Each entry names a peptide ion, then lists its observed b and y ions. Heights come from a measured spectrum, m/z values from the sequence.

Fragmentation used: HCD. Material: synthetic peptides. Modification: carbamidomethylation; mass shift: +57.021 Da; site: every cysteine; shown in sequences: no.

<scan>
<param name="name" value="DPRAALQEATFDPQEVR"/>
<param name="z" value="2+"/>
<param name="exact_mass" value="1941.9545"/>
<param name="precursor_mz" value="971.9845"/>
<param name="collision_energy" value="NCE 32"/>
<mz_values>175.119 274.187 628.341 914.471 1200.601 1315.628</mz_values>
<intensity_values>4 4 44 100 35 3</intensity_values>
<assignment>"y1" "y2" "y5" "y16++" "b11" "b12"</assignment>
</scan>

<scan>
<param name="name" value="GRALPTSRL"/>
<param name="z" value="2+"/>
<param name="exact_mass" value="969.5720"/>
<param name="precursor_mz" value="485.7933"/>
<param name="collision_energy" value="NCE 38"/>
<mz_values>132.102 214.130 248.156 285.167 287.171 375.235 398.251 420.246 476.283 573.336 596.352 683.383 686.420 757.457</mz_values>
<intensity_values>8 19 4 12 12 4 46 27 8 100 19 12 19 38</intensity_values>
<assignment>"y1" "b2" "b5++" "b3" "y5++" "y3" "b4" "b8++" "y4" "y5" "b6" "b7" "y6" "y7"</assignment>
</scan>

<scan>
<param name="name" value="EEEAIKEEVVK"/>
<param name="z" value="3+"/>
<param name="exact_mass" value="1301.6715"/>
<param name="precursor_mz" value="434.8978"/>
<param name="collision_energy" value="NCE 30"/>
<mz_values>147.113 173.128 246.181 259.092 345.250 366.219 422.761 458.279 474.292 522.800 587.322 603.335 700.351 731.430 844.514</mz_values>
<intensity_values>94 24 38 13 18 100 59 100 21 57 16 78 8 70 10</intensity_values>
<assignment>"y1" "y3++" "y2" "b2" "y3" "y6++" "y7++" "y8++" "y4" "y9++" "y10++" "y5" "b6" "y6" "y7"</assignment>
</scan>

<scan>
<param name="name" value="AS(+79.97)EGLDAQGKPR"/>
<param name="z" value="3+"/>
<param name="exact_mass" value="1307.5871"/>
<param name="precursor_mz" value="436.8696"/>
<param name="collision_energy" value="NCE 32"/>
<mz_values>175.119 229.148 239.043 272.172 293.177 328.696 386.209 400.267 442.751 457.288 471.262 535.783 585.347 656.384 771.411 884.495 941.516</mz_values>
<intensity_values>15 4 3 64 5 31 43 9 21 100 69 4 42 46 90 8 11</intensity_values>
<assignment>"y1" "y4++" "b2" "y2" "y5++" "y6++" "y7++" "y3" "y8++" "y4" "y9++" "y10++" "y5" "y6" "y7" "y8" "y9"</assignment>
</scan>

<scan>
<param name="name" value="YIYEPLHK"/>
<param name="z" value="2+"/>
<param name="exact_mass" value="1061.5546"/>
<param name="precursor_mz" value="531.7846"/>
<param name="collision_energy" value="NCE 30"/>
<mz_values>147.113 277.155 284.172 393.711 397.256 440.218 450.253 494.309 569.261 623.351 786.414 899.499</mz_values>
<intensity_values>3 25 18 4 2 2 3 52 1 9 100 10</intensity_values>
<assignment>"y1" "b2" "y2" "y6++" "y3" "b3" "y7++" "y4" "b4" "y5" "y6" "y7"</assignment>
</scan>

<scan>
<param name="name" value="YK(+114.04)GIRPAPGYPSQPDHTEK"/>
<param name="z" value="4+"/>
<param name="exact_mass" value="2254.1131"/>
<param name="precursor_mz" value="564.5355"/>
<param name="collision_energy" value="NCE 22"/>
<mz_values>136.074 147.113 257.635 276.155 363.674 366.711 406.208 427.704 438.903 450.756 467.914 510.600 514.262 519.746 527.793 609.325 617.311 626.980 657.851 678.315 698.024 701.367 703.676 726.342 762.360 765.397 854.400 900.505 941.432 1038.485 1217.643</mz_values>
<intensity_values>8 4 3 2 38 2 6 3 4 5 13 4 4 16 14 91 18 2 5 5 9 32 9 100 3 15 6 3 5 3 4</intensity_values>
<assignment>"imm(Y)" "y1" "y4++" "y2" "y6++" "b5++" "b2" "y7++" "b11+++" "b7++" "b12+++" "b13+++" "y4" "y9++" "b9++" "b10++" "y17+++" "b16+++" "b11++" "y12++" "y18+++" "b12++" "b18+++" "y6" "y14++" "b13++" "y7" "b7" "y8" "y9" "b10"</assignment>
</scan>

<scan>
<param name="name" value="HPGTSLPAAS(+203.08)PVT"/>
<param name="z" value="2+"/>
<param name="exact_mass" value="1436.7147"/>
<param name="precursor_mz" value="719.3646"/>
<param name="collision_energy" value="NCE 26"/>
<mz_values>120.066 219.134 235.119 316.187 416.719 593.304 761.394 832.431 845.425 1122.543</mz_values>
<intensity_values>1 2 8 100 6 38 12 43 3 12</intensity_values>
<assignment>"y1" "y2" "b2" "y3" "b9++" "b6" "b8" "b9" "y7" "b10"</assignment>
</scan>

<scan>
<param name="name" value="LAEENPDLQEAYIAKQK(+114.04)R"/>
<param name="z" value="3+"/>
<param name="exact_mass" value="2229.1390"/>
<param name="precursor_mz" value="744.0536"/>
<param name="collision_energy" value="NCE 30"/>
<mz_values>175.119 185.128 314.171 417.257 443.214 545.315 546.320 557.257 654.309 731.412 788.926 837.452 894.474 958.995 1023.516 1059.035</mz_values>
<intensity_values>15 68 34 10 14 28 6 2 18 1 13 12 100 6 7 8</intensity_values>
<assignment>"y1" "b2" "b3" "y2" "b4" "y3" "y8++" "b5" "b6" "y11++" "y12++" "y13++" "y14++" "y15++" "y16++" "y17++"</assignment>
</scan>

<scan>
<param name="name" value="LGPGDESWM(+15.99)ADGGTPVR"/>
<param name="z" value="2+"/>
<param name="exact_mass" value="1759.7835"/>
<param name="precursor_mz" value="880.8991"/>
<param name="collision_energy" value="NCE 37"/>
<mz_values>175.119 274.187 371.240 440.214 472.288 529.309 586.331 701.358 772.395 795.846 824.357 919.430 1105.510 1192.542 1321.584 1436.611 1493.633</mz_values>
<intensity_values>20 1 28 3 4 5 100 24 47 5 1 15 8 10 3 1 4</intensity_values>
<assignment>"y1" "y2" "y3" "b5" "y4" "y5" "y6" "y7" "y8" "y15++" "y16++" "y9" "y10" "y11" "y12" "y13" "y14"</assignment>
</scan>

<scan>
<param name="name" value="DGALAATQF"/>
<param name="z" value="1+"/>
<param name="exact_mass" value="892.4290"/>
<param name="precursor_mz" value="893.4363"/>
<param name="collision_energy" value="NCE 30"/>
<mz_values>244.093 294.145 357.177 395.193 428.214 466.230 499.251 537.267 600.299 728.357</mz_values>
<intensity_values>37 36 50 58 72 26 100 23 79 38</intensity_values>
<assignment>"b3" "y2" "b4" "y3" "b5" "y4" "b6" "y5" "b7" "b8"</assignment>
</scan>

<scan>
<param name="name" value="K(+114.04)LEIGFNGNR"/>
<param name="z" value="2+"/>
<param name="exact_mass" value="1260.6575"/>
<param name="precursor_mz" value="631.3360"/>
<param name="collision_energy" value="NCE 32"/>
<mz_values>175.119 328.192 346.183 356.229 460.226 485.272 598.356 607.295 664.316 777.400 802.446 906.443 1019.527</mz_values>
<intensity_values>9 3 3 12 7 22 7 8 56 50 3 100 31</intensity_values>
<assignment>"y1" "b5++" "y3" "b2" "y4" "b3" "b4" "y5" "y6" "y7" "b6" "y8" "y9"</assignment>
</scan>

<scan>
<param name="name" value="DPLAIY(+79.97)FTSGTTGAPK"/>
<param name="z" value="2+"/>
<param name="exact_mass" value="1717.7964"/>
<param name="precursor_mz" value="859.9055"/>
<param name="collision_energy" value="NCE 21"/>
<mz_values>147.113 213.087 244.166 326.171 372.224 397.208 473.272 510.292 574.320 631.341 661.805 697.324 718.373 753.322 753.866 802.392 819.421 900.390 966.489 1001.438 1088.470 1209.519 1322.603 1393.640 1475.645</mz_values>
<intensity_values>6 6 51 39 6 100 6 60 7 32 15 33 21 40 17 15 24 16 42 21 8 89 71 43 32</intensity_values>
<assignment>"y1" "b2" "y2" "b3" "y4" "b4" "y5" "b5" "y6" "y7" "y12++" "y13++" "y8" "b6" "y14++" "y15++" "y9" "b7" "y10" "b8" "b9" "y11" "y12" "y13" "b14"</assignment>
</scan>

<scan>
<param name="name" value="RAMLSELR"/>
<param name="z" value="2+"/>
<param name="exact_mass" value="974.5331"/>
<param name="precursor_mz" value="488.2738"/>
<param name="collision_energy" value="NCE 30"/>
<mz_values>175.119 228.146 288.203 359.186 417.246 472.270 504.278 559.302 617.362 688.345 748.402 801.429 819.439</mz_values>
<intensity_values>66 2 65 3 2 11 7 10 9 100 17 30 36</intensity_values>
<assignment>"y1" "b2" "y2" "b3" "y3" "b4" "y4" "b5" "y5" "b6" "y6" "b7" "y7"</assignment>
</scan>